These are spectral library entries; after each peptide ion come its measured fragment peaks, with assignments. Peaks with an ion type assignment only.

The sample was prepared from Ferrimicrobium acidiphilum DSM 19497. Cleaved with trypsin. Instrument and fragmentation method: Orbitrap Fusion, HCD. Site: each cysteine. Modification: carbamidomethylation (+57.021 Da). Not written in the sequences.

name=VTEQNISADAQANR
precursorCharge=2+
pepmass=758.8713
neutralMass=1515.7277
# Product m/z	rel. int.	assignment
555.250	6	b5-NH3+
559.294	9	y5+
572.277	7	b5+
668.328	6	b6-NH3+
674.323	14	y6+
685.351	11	b6+
745.363	17	y7+
750.356	8	parent-NH3++
832.394	100	y8+
945.477	25	y9+
1059.522	24	y10+
1187.562	10	y11+
Reliability: 0.99

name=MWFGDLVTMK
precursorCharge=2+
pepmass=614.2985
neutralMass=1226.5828
# Product m/z	rel. int.	assignment
120.081	2	Imm-F
147.113	2	y1+
159.091	4	Imm-W
278.153	2	y2+
290.132	53	a2+
318.127	30	b2+
320.123	1	FGD internal
379.201	11	y3+
433.209	1	FGDL internal
465.197	2	b3+
478.270	4	y4+
540.267	4	y9-NH3++
548.781	3	y9++
591.355	5	y5+
706.382	3	y6+
763.403	33	y7+
892.459	2	y8-H2O+
910.471	100	y8+
1096.551	18	y9+
Reliability: 0.99

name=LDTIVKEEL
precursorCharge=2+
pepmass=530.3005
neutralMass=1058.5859
# Product m/z	rel. int.	assignment
132.102	17	y1+
187.144	22	TI-CO internal
197.129	6	TI-H2O internal
201.123	30	a2+
215.139	10	TI internal
228.171	10	VK internal
229.118	55	b2+
243.134	10	y2-H2O+
312.155	21	b3-H2O+
330.166	29	b3+
357.213	5	VKE internal
372.175	5	y3-H2O+
407.240	5	y7-H2O++
425.240	9	b4-H2O+
429.234	5	DTIV internal
443.249	7	b4+
464.754	16	b8++
486.258	8	VKEE internal
518.282	43	y4+
521.294	17	parent-H2O++
599.340	14	y5-H2O+
617.350	100	y5+
730.434	27	y6+
799.450	7	b7+
813.465	6	y7-H2O+
831.481	60	y7+
910.488	8	b8-H2O+
928.496	32	b8+
946.507	36	y8+
Reliability: 0.99

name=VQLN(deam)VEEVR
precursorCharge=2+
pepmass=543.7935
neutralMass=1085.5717
# Product m/z	rel. int.	assignment
175.118	4	y1+
200.139	3	a2+
211.107	11	b2-NH3+
228.134	33	b2+
274.187	8	y2+
341.218	2	b3+
403.229	4	y3+
430.235	9	y7++
485.254	15	y8-H2O++
532.273	11	y4+
631.341	21	y5+
746.369	35	y6+
859.454	100	y7+
970.484	15	y8-NH3+
987.503	6	y8+
Reliability: 0.99

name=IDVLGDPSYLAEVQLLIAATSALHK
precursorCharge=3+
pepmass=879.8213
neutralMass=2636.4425
# Product m/z	rel. int.	assignment
229.118	20	b2+
328.187	48	b3+
385.209	8	DVLG internal
413.276	6	a4+
441.272	7	b4+
555.326	5	y5+
613.320	15	b6+
656.373	9	y6+
661.322	6	PSYLAE internal
727.411	15	y7+
798.447	37	y8+
911.531	31	y9+
1013.072	70	y19++
1013.575	100	y19++ isotope
1024.615	22	y10+
1070.583	12	y20++
1099.096	46	y21++
1099.599	73	y21++ isotope
1137.693	13	y11+
1155.635	22	y22++
1156.141	34	y22++ isotope
1265.757	22	y12+
1273.628	8	b12+
1364.818	11	y13+
1493.867	10	y14+
1564.907	13	y15+
Reliability: 0.99